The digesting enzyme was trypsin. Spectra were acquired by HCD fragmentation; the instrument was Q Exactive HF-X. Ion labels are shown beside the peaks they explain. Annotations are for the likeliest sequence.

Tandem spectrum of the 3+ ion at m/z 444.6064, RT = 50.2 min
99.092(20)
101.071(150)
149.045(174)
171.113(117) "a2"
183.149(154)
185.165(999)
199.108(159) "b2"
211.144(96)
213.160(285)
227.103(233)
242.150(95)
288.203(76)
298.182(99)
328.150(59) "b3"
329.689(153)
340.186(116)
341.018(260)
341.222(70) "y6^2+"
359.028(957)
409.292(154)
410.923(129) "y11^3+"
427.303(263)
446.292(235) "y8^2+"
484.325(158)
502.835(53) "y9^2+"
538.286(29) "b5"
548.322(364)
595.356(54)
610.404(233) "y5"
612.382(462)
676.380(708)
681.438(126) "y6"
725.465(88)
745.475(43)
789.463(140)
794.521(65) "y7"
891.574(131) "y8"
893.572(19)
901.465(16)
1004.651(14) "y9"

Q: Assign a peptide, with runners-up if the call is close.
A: TPELPLAPRPLK, 99%